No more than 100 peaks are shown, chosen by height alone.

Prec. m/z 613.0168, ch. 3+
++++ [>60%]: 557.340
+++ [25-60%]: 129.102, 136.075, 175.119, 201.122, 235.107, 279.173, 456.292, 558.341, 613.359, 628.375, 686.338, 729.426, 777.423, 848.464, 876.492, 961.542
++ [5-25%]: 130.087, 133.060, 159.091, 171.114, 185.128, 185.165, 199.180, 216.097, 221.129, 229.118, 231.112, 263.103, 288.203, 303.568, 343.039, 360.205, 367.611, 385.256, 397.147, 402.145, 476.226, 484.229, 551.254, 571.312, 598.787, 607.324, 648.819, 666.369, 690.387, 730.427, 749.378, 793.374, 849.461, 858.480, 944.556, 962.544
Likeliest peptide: VLAEHGVAALFTAPTAIR [98%]
Mods: none
Molecular formula: C84H137N23O23
Calculated monoisotopic mass: 1836.0258 Da
Share of listed intensity explained: 49%
Bond coverage: 9 of 17
Protein: Acyl-CoA synthetase short-chain family member 3, mitochondrial (ACSS3, A7MB45)
Location: 380-397
Order not fixed by the main ion series: V1-G6, V7-A8, P14-A16
Assigned peaks:
171.114: int(VA)
175.119: y1
185.128: int(LA)
185.165: a2
279.173: y5++
288.203: y2
557.340: y5
558.341: y5 13C
607.324: b6
628.375: y6
729.426: y7
730.427: y7 13C
777.423: b8
848.464: b9
849.461: b9 13C
858.480: y8-H2O
876.492: y8
961.542: b10
962.544: b10 13C

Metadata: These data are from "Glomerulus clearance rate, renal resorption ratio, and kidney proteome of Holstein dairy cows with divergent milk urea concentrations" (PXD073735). The sample was prepared from Bos taurus. Cleaved with trypsin. Instrument = Q Exactive HF.